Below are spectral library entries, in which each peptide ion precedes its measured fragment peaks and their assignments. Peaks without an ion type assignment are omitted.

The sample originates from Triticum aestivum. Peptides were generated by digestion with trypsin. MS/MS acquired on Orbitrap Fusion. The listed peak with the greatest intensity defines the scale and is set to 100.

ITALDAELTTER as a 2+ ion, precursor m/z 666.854
(157.133 13) <internal AL-CO> | (173.091 13) <internal TA> | (175.118 21) <y1> | (185.128 14) <internal AL> | (187.143 39) <a2> | (197.128 66) <b2-H2O>
(215.139 32) <b2> | (268.165 64) <b3-H2O> | (286.176 24) <b3> | (300.154 12) <internal ALD> | (405.208 12) <y3> | (506.256 26) <y4>
(619.340 42) <y5> | (748.382 33) <y6> | (819.421 53) <y7> | (934.445 100) <y8> | (1047.530 34) <y9> | (1118.564 60) <y10>
(1219.612 13) <y11>
Probability: 0.99